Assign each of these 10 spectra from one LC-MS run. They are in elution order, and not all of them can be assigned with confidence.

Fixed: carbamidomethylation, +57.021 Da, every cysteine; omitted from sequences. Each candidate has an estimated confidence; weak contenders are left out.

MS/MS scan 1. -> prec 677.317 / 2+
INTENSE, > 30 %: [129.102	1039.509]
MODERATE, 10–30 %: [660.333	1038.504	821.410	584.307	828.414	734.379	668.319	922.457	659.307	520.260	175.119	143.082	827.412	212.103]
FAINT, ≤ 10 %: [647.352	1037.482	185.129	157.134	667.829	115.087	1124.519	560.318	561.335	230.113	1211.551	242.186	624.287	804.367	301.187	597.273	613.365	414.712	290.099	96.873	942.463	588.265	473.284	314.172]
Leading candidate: none found
Observed mass: 1352.619 Da

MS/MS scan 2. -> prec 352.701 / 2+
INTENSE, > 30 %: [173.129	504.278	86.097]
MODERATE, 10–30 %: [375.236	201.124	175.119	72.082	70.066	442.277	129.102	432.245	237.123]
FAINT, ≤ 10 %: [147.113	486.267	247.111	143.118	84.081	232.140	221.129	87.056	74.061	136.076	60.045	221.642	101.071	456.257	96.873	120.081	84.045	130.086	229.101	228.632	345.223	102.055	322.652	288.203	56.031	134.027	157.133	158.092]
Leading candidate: no peptide assigned
Observed mass: 703.387 Da

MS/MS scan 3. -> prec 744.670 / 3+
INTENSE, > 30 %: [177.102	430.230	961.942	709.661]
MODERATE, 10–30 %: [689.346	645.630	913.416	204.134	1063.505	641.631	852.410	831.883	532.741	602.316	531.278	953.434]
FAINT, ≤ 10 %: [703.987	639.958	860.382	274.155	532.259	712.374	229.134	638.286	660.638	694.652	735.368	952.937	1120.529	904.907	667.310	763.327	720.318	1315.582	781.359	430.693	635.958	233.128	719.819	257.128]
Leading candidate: no confident match
Observed mass: 2230.988 Da

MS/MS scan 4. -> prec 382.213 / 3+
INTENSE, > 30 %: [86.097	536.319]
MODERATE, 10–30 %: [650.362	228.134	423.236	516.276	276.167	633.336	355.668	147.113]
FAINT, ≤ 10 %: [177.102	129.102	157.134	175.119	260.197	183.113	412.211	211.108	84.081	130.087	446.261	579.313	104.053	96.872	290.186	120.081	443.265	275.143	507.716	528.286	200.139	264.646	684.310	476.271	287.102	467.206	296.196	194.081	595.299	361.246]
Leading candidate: unknown
Observed mass: 1143.617 Da

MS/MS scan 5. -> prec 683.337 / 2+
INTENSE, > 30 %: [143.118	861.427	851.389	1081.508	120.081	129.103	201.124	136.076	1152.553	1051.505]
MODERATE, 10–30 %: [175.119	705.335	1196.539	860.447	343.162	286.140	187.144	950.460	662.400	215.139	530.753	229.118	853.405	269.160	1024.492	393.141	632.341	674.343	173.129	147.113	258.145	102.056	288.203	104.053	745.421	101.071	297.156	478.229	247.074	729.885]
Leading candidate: unassigned
Observed mass: 1364.659 Da

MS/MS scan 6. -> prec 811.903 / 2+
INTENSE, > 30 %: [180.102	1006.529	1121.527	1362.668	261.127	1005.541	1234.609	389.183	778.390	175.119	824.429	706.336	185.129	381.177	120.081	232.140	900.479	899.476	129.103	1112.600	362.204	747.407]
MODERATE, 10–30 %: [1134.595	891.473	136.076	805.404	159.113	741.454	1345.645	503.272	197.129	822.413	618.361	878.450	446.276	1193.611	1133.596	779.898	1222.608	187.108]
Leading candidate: unassigned
Observed mass: 1621.791 Da

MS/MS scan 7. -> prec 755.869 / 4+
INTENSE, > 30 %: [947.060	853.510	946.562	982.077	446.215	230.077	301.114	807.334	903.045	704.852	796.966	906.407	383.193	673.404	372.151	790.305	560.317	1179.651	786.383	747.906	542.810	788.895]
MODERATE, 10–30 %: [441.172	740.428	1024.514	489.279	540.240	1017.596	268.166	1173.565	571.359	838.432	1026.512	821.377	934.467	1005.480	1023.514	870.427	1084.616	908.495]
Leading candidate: no confident match
Observed mass: 3019.447 Da

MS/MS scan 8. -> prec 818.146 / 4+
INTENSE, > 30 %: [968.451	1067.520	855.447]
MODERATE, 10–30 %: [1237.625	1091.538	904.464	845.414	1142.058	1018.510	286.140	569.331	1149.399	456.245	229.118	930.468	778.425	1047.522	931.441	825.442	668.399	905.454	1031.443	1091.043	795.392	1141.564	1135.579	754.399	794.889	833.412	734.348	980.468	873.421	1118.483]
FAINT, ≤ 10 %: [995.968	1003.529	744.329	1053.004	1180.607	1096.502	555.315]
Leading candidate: EDAGPTAHPVKPAEYQAIDNFYTTTIYEK (about even)
Observed mass: 3268.555 Da
Assigned peaks: 754.399: y6+; 855.447: y7+; 1018.510: y8+; 1047.522: y28+++; 1053.004: b20++

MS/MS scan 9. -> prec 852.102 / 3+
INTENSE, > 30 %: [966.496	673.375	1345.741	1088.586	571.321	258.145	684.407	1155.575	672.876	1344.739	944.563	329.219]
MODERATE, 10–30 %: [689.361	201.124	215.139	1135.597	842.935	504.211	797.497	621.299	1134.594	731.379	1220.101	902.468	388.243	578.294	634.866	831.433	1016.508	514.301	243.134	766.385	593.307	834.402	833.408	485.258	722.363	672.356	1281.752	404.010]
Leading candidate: unknown
Observed mass: 2553.284 Da

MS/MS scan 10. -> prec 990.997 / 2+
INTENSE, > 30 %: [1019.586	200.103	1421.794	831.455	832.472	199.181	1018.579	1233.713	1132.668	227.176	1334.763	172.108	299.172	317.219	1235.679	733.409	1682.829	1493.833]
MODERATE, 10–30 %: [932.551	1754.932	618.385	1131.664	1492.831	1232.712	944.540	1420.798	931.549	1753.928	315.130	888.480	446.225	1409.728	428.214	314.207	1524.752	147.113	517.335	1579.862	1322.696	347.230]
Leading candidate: no reliable match
Observed mass: 1979.979 Da
Some peaks fit a peptide that may have been co-isolated: LISSSASTTLSVVDTSIGIK (2+), giving 147.113: y1+; 227.176: b2+; 314.207: b3+; 317.219: y3+; 517.335: y5+; 618.385: y6+; 733.409: y7+; 832.472: y8+; 931.549: y9+; 1018.579: y10+; 1131.664: y11+; 1232.712: y12+; 1420.798: y14+

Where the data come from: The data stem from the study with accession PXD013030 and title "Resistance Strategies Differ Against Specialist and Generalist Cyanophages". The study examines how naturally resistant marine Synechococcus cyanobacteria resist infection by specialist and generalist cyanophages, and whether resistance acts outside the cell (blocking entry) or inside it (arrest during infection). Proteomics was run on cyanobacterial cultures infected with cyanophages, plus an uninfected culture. Sample conditions: organism: Synechococcus; treatment: cyanophage infection. Digested with trypsin. Mass spectrometer Q Exactive, fragmentation HCD.